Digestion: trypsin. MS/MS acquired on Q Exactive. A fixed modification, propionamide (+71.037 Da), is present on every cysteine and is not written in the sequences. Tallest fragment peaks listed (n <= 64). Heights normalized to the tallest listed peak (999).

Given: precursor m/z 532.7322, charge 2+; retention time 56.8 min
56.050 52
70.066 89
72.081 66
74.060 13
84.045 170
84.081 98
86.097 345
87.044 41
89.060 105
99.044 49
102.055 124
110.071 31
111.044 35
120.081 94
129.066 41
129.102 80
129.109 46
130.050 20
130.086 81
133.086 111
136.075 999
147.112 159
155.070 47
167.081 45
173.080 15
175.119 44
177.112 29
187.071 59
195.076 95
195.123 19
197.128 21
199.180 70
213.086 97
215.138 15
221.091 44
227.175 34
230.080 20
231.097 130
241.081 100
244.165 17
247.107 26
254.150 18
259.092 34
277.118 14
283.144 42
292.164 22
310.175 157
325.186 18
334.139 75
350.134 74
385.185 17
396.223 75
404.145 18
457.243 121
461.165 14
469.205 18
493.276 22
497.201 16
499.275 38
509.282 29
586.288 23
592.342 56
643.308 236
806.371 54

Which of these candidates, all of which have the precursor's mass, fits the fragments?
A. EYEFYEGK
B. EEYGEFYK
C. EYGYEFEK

EEYGEFYK, candidate B.

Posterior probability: 99%
Peak annotations: E-H2O immonium 84.045, K-NH3 immonium 84.081, a1 102.055, F immonium 120.081, y1-H2O 129.102, y1-NH3 130.086, Y immonium 136.075, y1 147.112, int(GE) 187.071, int(YG) 221.091, a2 231.097, b2-H2O 241.081, b2 259.092, int(EF) 277.118, y2-H2O 292.164, y2 310.175, int(GEF) 334.139, int(EYG) 350.134, b3-H2O 404.145, y3 457.243, b4-H2O 461.165, int(YGEF) 497.201, y4 586.288, y5 643.308, y6 806.371